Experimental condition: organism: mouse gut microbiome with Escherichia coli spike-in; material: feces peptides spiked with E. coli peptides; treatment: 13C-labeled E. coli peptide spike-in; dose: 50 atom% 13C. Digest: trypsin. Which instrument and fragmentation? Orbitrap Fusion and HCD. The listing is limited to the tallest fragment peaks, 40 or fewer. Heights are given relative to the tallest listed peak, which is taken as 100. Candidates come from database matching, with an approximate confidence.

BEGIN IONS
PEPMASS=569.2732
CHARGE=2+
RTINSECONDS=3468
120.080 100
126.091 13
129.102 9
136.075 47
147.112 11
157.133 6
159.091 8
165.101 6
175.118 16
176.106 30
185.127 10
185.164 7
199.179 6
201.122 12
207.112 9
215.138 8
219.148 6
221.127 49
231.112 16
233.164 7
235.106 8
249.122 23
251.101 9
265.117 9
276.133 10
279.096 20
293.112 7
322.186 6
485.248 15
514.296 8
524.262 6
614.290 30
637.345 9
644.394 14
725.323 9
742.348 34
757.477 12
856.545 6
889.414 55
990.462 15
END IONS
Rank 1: FTFQEYFR
Certainty: confident
Elemental formula: C56H72N12O14; Theoretical neutral mass: 1136.5291 Da; Precursor error: +2.4 ppm; Bonds covered: 7 of 7; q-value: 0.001; Measured neutral mass: 1136.532 Da; Order taken from the database: none
Assigned peaks:
175.12 y(1) +R
322.19 y(2) +F
485.25 y(3) +Y
614.29 y(4) +E
742.35 y(5) +Q
889.41 y(6) +F
990.46 y(7) +T
249.12 b(2) +FT
725.32 y(5)-NH3
231.11 b(2)-H2O
221.13 a(2)
265.12 int. EY-CO
276.13 int. FQ
293.11 int. EY
120.08 immonium F
136.08 immonium Y